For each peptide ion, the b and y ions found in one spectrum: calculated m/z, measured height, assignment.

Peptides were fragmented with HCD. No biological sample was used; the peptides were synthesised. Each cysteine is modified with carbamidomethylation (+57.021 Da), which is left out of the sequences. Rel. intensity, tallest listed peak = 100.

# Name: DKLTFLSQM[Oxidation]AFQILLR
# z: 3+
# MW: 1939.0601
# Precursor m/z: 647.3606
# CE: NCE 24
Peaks
(175.119,24) <y_1>, (244.129,14) <b_2>, (288.203,31) <y_2>, (321.719,4) <y_5^2>, (357.213,11) <b_3>
(359.710,6) <b_6^2>, (395.253,15) <y_6^2>, (401.287,49) <y_3>, (403.226,4) <b_7^2>, (430.771,3) <y_7^2>
(458.261,32) <b_4>, (467.256,5) <b_8^2>, (504.289,23) <y_8^2>, (514.371,64) <y_4>, (540.773,45) <b_9^2>
(568.318,17) <y_9^2>, (576.292,18) <b_10^2>, (605.329,30) <b_5>, (611.834,41) <y_10^2>, (642.430,100) <y_5>
(649.826,12) <b_11^2>, (668.376,17) <y_11^2>, (713.855,15) <b_12^2>, (718.413,56) <b_6>, (741.911,22) <y_12^2>
(770.397,10) <b_13^2>, (789.498,88) <y_6>, (792.434,6) <y_13^2>, (805.445,15) <b_7>, (826.939,4) <b_14^2>
(848.976,5) <y_14^2>, (860.535,73) <y_7>, (883.482,1) <b_15^2>, (933.504,21) <b_8>, (1007.571,38) <y_8>
(1080.539,8) <b_9>, (1135.629,4) <y_9>, (1151.577,19) <b_10>, (1222.661,5) <y_10>, (1298.645,6) <b_11>

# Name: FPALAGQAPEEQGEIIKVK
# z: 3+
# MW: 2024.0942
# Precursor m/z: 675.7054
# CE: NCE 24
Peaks
(147.113,20) <y_1>, (245.128,37) <b_2>, (246.181,12) <y_2>, (316.166,41) <b_3>, (374.276,15) <y_3>
(393.758,11) <y_7^2>, (429.250,26) <b_4>, (457.787,13) <y_8^2>, (487.360,11) <y_4>, (500.287,19) <b_5>
(522.308,11) <y_9^2>, (600.444,12) <y_5>, (635.356,69) <y_11^2>, (670.875,22) <y_12^2>, (685.367,20) <b_7>
(756.404,67) <b_8>, (763.415,66) <y_14^2>, (786.508,43) <y_7>, (798.933,100) <y_15^2>, (855.475,41) <y_16^2>
(890.994,91) <y_17^2>, (914.567,13) <y_8>, (939.520,23) <y_18^2>, (982.499,20) <b_10>, (1111.542,10) <b_11>
(1269.705,18) <y_11>

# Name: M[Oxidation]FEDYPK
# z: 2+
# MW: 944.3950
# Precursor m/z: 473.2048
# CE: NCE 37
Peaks
(147.113,21) <y_1>, (244.166,100) <y_2>, (295.111,5) <b_2>, (407.229,22) <y_3>, (424.154,3) <b_3>
(522.256,11) <y_4>, (539.181,3) <b_4>, (651.298,12) <y_5>, (798.367,5) <y_6>

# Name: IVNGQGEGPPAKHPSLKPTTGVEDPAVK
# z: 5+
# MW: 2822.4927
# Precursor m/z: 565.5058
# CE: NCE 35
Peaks
(147.113,17) <y_1>, (159.113,1) <y_3^2>, (207.639,1) <y_4^2>, (213.160,22) <b_2>, (246.181,15) <y_2>
(317.218,4) <y_3>, (327.203,4) <b_3>, (384.224,2) <b_4>, (414.271,100) <y_4>, (458.243,1) <y_9^2>
(513.619,6) <y_15^3>, (529.298,6) <y_5>, (557.293,12) <y_11^2>, (559.305,2) <y_16^3>, (569.304,2) <b_6>
(621.340,3) <y_12^2>, (658.034,5) <y_19^3>, (658.341,15) <y_6>, (690.385,8) <y_20^3>, (709.392,9) <y_21^3>
(752.406,2) <y_22^3>, (755.368,1) <b_8>, (757.409,5) <y_7>, (765.741,2) <b_23^3>, (769.925,13) <y_15^2>
(771.413,12) <y_23^3>, (814.430,11) <y_8>, (833.106,2) <y_25^3>, (836.434,2) <b_25^3>, (838.454,3) <y_16^2>
(902.502,1) <y_17^2>, (915.478,7) <y_9>, (986.547,4) <y_19^2>, (1016.526,4) <y_10>, (1035.073,1) <y_20^2>
(1113.579,17) <y_11>

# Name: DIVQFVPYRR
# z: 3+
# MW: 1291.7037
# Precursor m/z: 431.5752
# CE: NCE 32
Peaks
(175.119,16) <y_1>, (229.118,16) <b_2>, (296.172,15) <y_4^2>, (328.187,1) <b_3>, (331.220,1) <y_2>
(345.706,6) <y_5^2>, (419.240,21) <y_6^2>, (483.269,48) <y_7^2>, (532.804,100) <y_8^2>, (589.346,1) <y_9^2>
(591.336,24) <y_4>, (690.405,5) <y_5>, (837.473,8) <y_6>, (965.532,1) <y_7>

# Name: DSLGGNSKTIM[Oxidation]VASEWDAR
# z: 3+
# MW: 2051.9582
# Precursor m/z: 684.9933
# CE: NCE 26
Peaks
(175.119,2) <y_1>, (203.066,10) <b_2>, (246.156,13) <y_2>, (361.183,3) <y_3>, (373.172,5) <b_4>
(540.743,3) <y_9^2>, (547.262,11) <y_4>, (560.769,13) <b_11^2>, (610.303,10) <b_12^2>, (631.268,2) <b_7>
(645.822,2) <b_13^2>, (676.305,23) <y_5>, (755.372,9) <y_13^2>, (759.363,2) <b_8>, (763.337,37) <y_6>
(812.393,9) <y_14^2>, (834.374,26) <y_7>, (840.904,24) <y_15^2>, (860.411,17) <b_9>, (869.415,100) <y_16^2>
(904.412,7) <b_17^2>, (925.957,11) <y_17^2>, (933.442,17) <y_8>, (1080.478,8) <y_9>, (1120.530,2) <b_11>
(1294.610,2) <y_11>

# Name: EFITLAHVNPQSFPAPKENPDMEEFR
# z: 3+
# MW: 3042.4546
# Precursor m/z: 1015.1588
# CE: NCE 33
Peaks
(175.119,31) <y_1>, (226.119,23) <y_3^2>, (277.118,82) <b_2>, (322.187,57) <y_2>, (390.202,22) <b_3>
(451.230,20) <y_3>, (491.250,31) <b_4>, (580.273,8) <y_4>, (647.790,15) <y_10^2>, (675.371,15) <b_6>
(696.317,80) <y_11^2>, (711.313,73) <y_5>, (731.835,11) <y_12^2>, (780.362,46) <y_13^2>, (812.430,32) <b_7>
(853.896,13) <y_14^2>, (897.412,17) <y_15^2>, (911.499,28) <b_8>, (923.393,92) <y_7>, (1009.967,36) <y_17^2>
(1025.542,49) <b_9>, (1037.436,60) <y_8>, (1066.989,32) <y_18^2>, (1116.523,22) <y_19^2>, (1166.478,45) <y_9>
(1185.053,38) <y_20^2>, (1220.571,30) <y_21^2>, (1277.113,10) <y_22^2>, (1294.573,19) <y_10>, (1391.626,100) <y_11>
(1462.663,21) <y_12>, (1484.753,12) <b_13>, (1559.716,90) <y_13>

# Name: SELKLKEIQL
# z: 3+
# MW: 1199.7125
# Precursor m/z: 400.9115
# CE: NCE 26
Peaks
(132.102,83) <y_1>, (217.082,100) <b_2>, (260.160,6) <y_2>, (330.166,11) <b_3>, (414.745,16) <b_7^2>
(471.287,36) <b_8^2>, (492.826,12) <y_8^2>, (535.316,21) <b_9^2>, (571.345,14) <b_5>, (699.440,5) <b_6>
(743.466,7) <y_6>, (828.483,18) <b_7>

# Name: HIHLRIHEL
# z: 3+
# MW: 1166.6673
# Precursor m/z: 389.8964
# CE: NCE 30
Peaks
(132.102,52) <y_1>, (194.608,4) <b_3^2>, (251.150,86) <b_2>, (329.201,51) <b_5^2>, (385.743,25) <b_6^2>
(388.209,8) <b_3>, (398.203,4) <y_3>, (454.272,100) <b_7^2>, (459.269,42) <y_7^2>, (501.293,6) <b_4>
(511.287,4) <y_4>, (515.811,14) <y_8^2>, (518.794,27) <b_8^2>, (657.394,58) <b_5>, (667.389,15) <y_5>
(770.478,28) <b_6>, (780.473,20) <y_6>, (917.532,8) <y_7>